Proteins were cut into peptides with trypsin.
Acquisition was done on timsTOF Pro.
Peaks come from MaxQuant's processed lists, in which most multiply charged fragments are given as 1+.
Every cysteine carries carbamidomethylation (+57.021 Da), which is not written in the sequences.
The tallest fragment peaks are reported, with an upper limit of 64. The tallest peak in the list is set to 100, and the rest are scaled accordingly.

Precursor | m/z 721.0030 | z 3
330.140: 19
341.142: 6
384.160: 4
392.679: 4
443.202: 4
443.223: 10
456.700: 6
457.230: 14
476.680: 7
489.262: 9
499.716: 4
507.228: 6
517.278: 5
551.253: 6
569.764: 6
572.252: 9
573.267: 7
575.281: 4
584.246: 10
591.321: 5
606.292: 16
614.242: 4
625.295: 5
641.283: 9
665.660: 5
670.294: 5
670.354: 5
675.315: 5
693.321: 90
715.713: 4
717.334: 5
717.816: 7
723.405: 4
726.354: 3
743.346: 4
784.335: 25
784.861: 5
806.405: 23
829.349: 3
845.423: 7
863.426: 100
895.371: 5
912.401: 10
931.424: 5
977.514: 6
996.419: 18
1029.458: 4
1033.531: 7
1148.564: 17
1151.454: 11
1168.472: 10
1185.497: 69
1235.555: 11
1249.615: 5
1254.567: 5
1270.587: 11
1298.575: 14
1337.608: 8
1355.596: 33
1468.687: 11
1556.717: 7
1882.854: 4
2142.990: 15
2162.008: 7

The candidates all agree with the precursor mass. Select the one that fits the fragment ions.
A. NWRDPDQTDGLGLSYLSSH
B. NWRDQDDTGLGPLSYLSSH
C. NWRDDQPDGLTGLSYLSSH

A
The number of matched b and y ions is 22 for A, 9 for B and 15 for C.

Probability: 99%
Assignments:
330.14  y3
443.22  y4
606.29  y5
693.32  y6
806.41  y7
863.43  y8
1033.53  y10
517.28  y10++
1148.56  y11
1249.62  y12
625.30  y12++
457.23  b3
572.25  b4
784.34  b6
392.68  b6++
912.40  b7
456.70  b7++
507.23  b8++
1185.50  b10
1298.58  b11
1355.60  b12
1468.69  b13
675.32  y6-H2O
845.42  y8-H2O
384.16  b6-NH3++
895.37  b7-NH3
996.42  b8-NH3
1168.47  b10-NH3
584.25  b10-H2O++
641.28  b11-NH3++
1337.61  b12-H2O
1270.59  a11
614.24  internal PDQTDG